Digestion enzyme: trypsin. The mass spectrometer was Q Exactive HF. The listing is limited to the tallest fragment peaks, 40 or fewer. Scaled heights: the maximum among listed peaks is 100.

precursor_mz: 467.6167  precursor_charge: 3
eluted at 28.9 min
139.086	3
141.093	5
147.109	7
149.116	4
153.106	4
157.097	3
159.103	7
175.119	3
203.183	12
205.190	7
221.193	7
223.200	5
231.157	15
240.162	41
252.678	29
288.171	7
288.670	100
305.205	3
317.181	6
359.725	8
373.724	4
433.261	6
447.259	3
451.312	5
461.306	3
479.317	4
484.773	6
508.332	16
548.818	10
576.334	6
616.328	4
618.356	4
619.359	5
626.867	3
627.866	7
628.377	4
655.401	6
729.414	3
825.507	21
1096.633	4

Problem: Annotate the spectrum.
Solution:
451.312,y1 +K(+304.21)
508.332,y2 +G
655.401,y3 +F
825.507,y5 +LG
461.306,b1 +(+304.21)-R
231.157,b1^2
576.334,b2 +D
288.670,b2^2
373.724,b4^2 +LG
447.259,b5^2 +F
729.414,b4-NH3

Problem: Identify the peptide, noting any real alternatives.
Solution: (+304.21)-RDLGFGK(+304.21) (fairly high)

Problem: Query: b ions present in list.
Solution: b1, b2, b4 and b5.

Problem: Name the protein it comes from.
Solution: Cytochrome P450 2J3 (C7M84_007247, A0A3R7MEH9), residues 148 to 154; number of other genes with the same peptide: 2.

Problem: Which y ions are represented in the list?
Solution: y1, y2, y3 and y5.

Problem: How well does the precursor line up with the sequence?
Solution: Referenced to the computed m/z of 467.6205, the error is -8.2 ppm.